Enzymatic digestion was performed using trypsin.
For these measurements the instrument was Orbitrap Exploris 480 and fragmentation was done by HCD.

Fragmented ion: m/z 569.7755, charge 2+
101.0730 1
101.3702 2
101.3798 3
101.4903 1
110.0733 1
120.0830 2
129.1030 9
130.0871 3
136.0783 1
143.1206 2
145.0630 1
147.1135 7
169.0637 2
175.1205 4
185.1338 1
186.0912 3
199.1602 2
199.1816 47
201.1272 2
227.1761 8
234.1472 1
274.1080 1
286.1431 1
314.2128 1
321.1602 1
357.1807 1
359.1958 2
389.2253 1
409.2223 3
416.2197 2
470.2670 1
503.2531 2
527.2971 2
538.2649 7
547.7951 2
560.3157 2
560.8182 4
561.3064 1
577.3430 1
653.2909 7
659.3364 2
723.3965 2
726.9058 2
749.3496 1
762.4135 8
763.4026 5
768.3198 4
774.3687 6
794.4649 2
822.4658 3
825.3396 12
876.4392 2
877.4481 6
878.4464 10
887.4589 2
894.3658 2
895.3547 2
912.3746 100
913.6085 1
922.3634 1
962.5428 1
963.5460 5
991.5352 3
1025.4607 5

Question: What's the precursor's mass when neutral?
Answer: 1137.536 Da, obtained as 2 × (m/z − 1.00728).

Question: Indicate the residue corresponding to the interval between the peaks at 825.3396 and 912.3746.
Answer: The gap equals 87.0350 and corresponds to serine (S), which has a residue mass of 87.0320.

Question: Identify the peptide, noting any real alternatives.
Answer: LISGDDEAYR
Confidence: near certain
Other candidates: none in contention

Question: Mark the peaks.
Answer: y8 = 912.3746, a2 = 199.1816, y7 = 825.3396, b2 = 227.1761, y5 = 653.2909, y4 = 538.2649, y9 = 1025.4607, y1 = 175.1205, y6 = 768.3198, y3 = 409.2223, y8-NH3 = 895.3547, y8-H2O = 894.3658, int SG = 145.0630, b3 = 314.2128, y2-NH3 = 321.1602, Y immonium = 136.0783

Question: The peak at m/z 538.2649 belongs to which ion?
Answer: Ion y4 is the peak at m/z 538.2649: the last 4 residues (EAYR), charge 1+.